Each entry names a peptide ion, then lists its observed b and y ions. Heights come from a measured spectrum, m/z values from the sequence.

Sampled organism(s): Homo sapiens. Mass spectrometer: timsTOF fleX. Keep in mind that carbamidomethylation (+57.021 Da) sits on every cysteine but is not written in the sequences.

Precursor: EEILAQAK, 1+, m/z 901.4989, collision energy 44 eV
372.1765 100 b3
417.2456 83 y4
485.2606 73 b4
556.2977 73 b5
684.3563 56 b6
755.3934 35 b7

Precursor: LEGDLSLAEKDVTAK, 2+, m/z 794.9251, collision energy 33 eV
415.1823 13 b4
418.2660 59 y4
528.2664 54 b5
533.2930 86 y5
615.2985 37 b6
661.3879 100 y6
790.4305 84 y7
799.4196 91 b8
861.4677 99 y8
928.4622 93 b9
974.5517 76 y9
1061.5837 76 y10
1171.5841 36 b11

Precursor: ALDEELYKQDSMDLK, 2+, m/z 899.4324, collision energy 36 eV
375.2238 52 y3
506.2643 73 y4
558.2406 68 b5
593.2963 66 y5
671.3246 96 b6
834.3880 44 b7
836.3818 91 y7
962.4829 62 b8
1127.5402 100 y9